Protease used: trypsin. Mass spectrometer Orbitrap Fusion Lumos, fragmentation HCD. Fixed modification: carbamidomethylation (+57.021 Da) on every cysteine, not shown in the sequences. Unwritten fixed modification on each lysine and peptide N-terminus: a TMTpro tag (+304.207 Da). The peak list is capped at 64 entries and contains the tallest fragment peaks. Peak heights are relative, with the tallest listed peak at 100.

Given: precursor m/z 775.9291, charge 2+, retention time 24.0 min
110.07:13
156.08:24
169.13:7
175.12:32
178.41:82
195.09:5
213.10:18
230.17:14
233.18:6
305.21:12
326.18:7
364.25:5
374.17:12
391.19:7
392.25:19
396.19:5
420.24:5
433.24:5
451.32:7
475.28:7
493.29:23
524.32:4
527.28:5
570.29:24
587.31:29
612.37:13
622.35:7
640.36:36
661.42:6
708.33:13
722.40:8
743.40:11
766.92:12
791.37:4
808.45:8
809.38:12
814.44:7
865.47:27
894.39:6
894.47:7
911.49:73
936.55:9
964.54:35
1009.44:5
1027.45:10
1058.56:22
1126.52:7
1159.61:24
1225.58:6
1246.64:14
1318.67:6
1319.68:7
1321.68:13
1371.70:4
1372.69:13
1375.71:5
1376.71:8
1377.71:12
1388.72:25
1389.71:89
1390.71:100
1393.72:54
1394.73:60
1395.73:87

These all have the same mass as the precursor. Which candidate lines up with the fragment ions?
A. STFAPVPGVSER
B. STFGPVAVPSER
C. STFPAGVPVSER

C fits best.

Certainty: secure
Peak identities: 175.12 y1 | 305.21 intact tag | 364.25 a1 | 374.17 y3-NH3 | 391.19 y3 | 392.25 b1 | 475.28 b2-H2O | 493.29 b2 | 570.29 y5-NH3 | 587.31 y5 | 612.37 a3 | 622.35 b3-H2O | 640.36 b3 | 743.40 y7 | 766.92 precursor-H2O++ | 808.45 b5 | 814.44 y8 | 865.47 b6 | 894.47 y9-NH3 | 911.49 y9 | 936.55 a7 | 964.54 b7 | 1058.56 y10 | 1159.61 y11